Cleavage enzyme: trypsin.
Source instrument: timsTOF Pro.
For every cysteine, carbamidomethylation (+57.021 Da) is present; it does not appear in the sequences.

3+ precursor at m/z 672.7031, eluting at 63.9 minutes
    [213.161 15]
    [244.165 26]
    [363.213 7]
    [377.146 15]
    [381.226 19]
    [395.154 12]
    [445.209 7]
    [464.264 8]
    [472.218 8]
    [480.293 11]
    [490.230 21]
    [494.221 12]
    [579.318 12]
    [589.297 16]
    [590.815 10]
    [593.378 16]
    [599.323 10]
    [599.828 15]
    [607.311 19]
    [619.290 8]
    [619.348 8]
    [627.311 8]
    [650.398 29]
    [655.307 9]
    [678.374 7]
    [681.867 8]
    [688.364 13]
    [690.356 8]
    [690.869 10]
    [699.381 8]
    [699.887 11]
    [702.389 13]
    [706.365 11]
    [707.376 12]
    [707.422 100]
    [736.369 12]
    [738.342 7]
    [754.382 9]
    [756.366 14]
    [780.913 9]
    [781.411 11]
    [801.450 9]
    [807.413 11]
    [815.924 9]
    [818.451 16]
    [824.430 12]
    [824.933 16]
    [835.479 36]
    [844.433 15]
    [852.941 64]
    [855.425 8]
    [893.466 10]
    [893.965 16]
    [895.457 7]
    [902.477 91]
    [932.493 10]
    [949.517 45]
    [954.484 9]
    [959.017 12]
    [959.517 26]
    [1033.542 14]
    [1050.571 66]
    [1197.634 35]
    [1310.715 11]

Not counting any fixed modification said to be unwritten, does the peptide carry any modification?
No.

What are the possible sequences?
VLVGSYSIFTNQGGLVHPK (0.99)

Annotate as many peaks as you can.
213.161 = b2; 244.165 = y2; 363.213 = y3-H2O; 381.226 = y3; 395.154 = int GSYS; 480.293 = y4; 590.815 = y11-NH3++; 593.378 = y5; 599.323 = y11++; 619.348 = b6; 650.398 = y6; 688.364 = b7-H2O; 690.869 = y13-NH3++; 699.381 = y13++; 699.887 = y13++ iso1; 707.422 = y7; 780.913 = y14++; 781.411 = y14++ iso1; 801.450 = b8-H2O; 818.451 = y8-NH3; 824.430 = y15++; 824.933 = y15++ iso1; 835.479 = y8; 844.433 = y16-NH3++; 852.941 = y16++; 893.466 = y17-H2O++; 893.965 = y17-NH3++; 902.477 = y17++; 932.493 = y9-NH3; 949.517 = y9; 959.017 = y18++; 959.517 = y18++ iso1; 1033.542 = y10-NH3; 1050.571 = y10; 1197.634 = y11; 1310.715 = y12

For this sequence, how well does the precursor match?
Using the theoretical m/z of 672.7019, one obtains an error of +1.7 ppm.

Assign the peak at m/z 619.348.
Peak at m/z 619.348, assigned b6: the first 6 residues (VLVGSY), charge 1+.

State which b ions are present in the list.
b2 and b6.